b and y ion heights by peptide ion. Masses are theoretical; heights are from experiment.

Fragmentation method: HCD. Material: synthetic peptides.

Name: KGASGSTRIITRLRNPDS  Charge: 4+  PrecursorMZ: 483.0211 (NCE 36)
106.05	5	y1+
186.12	1	b2+
318.13	1	y3+
373.20	1	b8++
429.23	1	y7++
429.74	1	b9++
447.94	1	b13+++
481.28	1	y12+++
486.29	1	b10++
488.25	1	b6+
510.29	1	y13+++
529.30	3	y14+++
536.30	1	y9++
558.31	5	y15+++
581.99	13	y16+++
588.27	1	y5+
592.84	2	y10++
600.99	100	y17+++
701.36	1	y6+

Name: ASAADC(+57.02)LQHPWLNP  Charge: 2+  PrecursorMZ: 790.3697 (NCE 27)
116.07	57	y1+
159.08	24	b2+
230.11	100	y2+
301.15	28	b4+
626.33	31	y5+
675.82	24	y11++
891.45	24	y7+
954.41	54	b9+
1051.46	31	b10+
1164.56	44	y9+
1237.54	30	b11+
1350.63	83	y11+
1464.67	34	b13+

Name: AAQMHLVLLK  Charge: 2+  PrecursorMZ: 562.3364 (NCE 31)
143.08	31	b2+
147.11	100	y1+
260.20	60	y2+
271.14	58	b3+
361.75	16	y6++
373.28	46	y3+
402.18	8	b4+
427.27	13	y7++
472.35	37	y4+
491.30	32	y8++
526.82	70	y9++
539.24	26	b5+
585.43	38	y5+
652.32	64	b6+
722.49	92	y6+
751.39	98	b7+
853.53	89	y7+
864.48	93	b8+
977.56	31	b9+
981.59	22	y8+
1052.63	3	y9+

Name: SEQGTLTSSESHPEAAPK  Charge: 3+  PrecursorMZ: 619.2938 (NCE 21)
147.11	2	y1+
217.08	45	b2+
244.17	3	y2+
345.14	19	b3+
402.16	5	b4+
418.72	2	y8++
483.24	3	y9++
503.21	5	b5+
526.75	6	y10++
570.27	18	y11++
612.34	5	y6+
616.29	6	b6+
620.79	47	y12++
677.34	33	y13++
717.34	2	b7+
727.86	22	y14++
756.37	100	y15++
806.86	2	b16++
820.40	77	y16++
965.47	2	y9+
1052.50	3	y10+
1139.53	1	y11+

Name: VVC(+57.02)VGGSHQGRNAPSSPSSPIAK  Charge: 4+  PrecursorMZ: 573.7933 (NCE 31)
147.11	5	y1+
199.14	20	b2+
214.65	1	y4++
218.15	7	y2+
350.21	11	y7++
359.17	8	b3+
393.72	1	y8++
428.29	4	y4+
485.76	4	y10++
515.32	2	y5+
545.29	1	y16+++
569.28	2	b11++
574.30	21	y17+++
593.30	2	y18+++
602.35	4	y6+
612.31	22	y19+++
626.30	1	b12++
645.33	21	y20+++
661.82	1	b13++
684.87	5	y14++
698.68	100	y21+++
731.70	19	y22+++
748.89	5	y15++
753.87	3	b15++
786.44	2	y8+
797.38	2	b16++
817.42	3	y16++
860.94	2	y17++
873.47	1	y9+
889.45	3	y18++
917.96	22	y19++
967.50	4	y20++
970.52	5	y10+
1041.56	1	y11+

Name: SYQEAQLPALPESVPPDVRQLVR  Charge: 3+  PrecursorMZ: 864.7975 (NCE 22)
251.10	5	b2+
379.16	5	b3+
508.20	5	b4+
540.32	7	y9++
579.24	8	b5+
707.30	9	b6+
746.42	9	y13++
820.38	27	b7+
887.00	100	y16++
943.55	34	y17++
1007.58	27	y18++
1043.09	17	y19++
1107.62	14	y20++

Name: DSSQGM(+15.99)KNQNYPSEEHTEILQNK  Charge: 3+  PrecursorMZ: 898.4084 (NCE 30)
147.11	21	y1+
203.07	15	b2+
261.16	59	y2+
389.21	30	y3+
432.68	11	b8++
491.77	22	y8++
502.30	24	y4+
553.73	29	b10++
635.26	22	b11++
712.85	100	y12++
744.43	17	y6+
794.39	24	y13++
845.47	37	y7+
982.53	23	y8+
992.41	16	b9+
1036.51	28	y17++
1039.92	18	b18++
1106.45	22	b10+
1138.53	13	y19++
1153.01	13	b20++
1269.52	30	b11+
1327.65	21	y11+
1424.70	73	y12+

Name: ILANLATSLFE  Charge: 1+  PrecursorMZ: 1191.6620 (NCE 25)
227.18	6	b2+
295.13	16	y2+
298.21	10	b3+
412.26	56	b4+
525.34	51	b5+
596.29	54	y5+
596.38	54	b6+
667.33	37	y6+
697.42	27	b7+
780.41	17	y7+
784.46	58	b8+
894.46	8	y8+
897.54	100	b9+
965.49	7	y9+
1044.61	53	b10+

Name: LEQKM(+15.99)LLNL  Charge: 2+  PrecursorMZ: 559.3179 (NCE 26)
132.10	12	y1+
243.13	64	b2+
246.14	90	y2+
323.67	2	b5++
359.23	10	y3+
371.19	15	b3+
380.21	16	b6++
436.75	14	b7++
438.25	8	y7++
493.77	51	b8++
499.29	5	b4+
502.78	8	y8++
619.35	4	y5+
646.32	9	b5+
747.44	21	y6+
759.41	55	b6+
872.49	100	b7+
875.50	52	y7+
986.53	18	b8+
1004.54	13	y8+